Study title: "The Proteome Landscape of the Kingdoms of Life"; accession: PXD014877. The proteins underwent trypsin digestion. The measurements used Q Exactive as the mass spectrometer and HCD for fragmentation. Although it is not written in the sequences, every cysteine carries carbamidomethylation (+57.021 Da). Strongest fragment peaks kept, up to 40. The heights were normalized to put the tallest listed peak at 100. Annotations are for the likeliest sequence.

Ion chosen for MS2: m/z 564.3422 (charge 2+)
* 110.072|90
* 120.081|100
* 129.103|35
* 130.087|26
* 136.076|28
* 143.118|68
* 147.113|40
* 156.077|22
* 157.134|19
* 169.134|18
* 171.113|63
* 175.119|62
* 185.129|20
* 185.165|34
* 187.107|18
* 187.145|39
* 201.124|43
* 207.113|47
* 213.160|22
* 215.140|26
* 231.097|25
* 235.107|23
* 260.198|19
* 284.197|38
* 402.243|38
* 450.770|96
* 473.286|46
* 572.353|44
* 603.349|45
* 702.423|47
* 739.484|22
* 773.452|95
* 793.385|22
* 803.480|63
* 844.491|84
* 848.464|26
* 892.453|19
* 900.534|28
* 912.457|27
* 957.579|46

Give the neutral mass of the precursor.
That works out to 1126.670 Da: (m/z − 1.00728) × 2.

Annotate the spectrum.
175.119 y1, 603.349 y5, 702.423 y6, 773.452 y7, 844.491 y8, 957.579 y9, 171.113 b2, 284.197 b3, 143.118 a2

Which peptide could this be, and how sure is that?
1. AVLAAVTDVIR (prob. 0.99)

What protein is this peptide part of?
RRP12-like protein (RRP12, Q5ZKD5, Gallus gallus), residues 128 to 138.

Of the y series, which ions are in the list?
y1, y5, y6, y7, y8 and y9.

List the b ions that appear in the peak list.
b2 and b3.